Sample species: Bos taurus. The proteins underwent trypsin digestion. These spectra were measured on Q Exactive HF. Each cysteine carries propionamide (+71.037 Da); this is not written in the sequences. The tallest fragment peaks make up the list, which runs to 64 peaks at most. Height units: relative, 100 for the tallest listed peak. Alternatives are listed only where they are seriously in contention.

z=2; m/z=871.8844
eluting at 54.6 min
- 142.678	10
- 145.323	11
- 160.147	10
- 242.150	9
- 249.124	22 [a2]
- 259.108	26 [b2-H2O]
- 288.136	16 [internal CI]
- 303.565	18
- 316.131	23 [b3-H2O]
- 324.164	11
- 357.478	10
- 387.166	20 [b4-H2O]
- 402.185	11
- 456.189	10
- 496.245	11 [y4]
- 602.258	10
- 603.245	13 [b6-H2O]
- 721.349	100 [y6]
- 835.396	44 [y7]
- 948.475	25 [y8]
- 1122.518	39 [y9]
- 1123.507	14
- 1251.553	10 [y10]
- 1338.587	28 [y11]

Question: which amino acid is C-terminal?
K = lysine.

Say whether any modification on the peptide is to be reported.
No reportable modification.

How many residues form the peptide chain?
15 amino acid residues.

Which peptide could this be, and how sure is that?
1) EFGASECINPQDFSK (99%)

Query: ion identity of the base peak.
That peak, m/z 721.349, is y6: the last 6 residues (PQDFSK), charge 1+.

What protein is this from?
Alcohol dehydrogenase class-3 (ADH5, Q3ZC42), residues 234 to 248.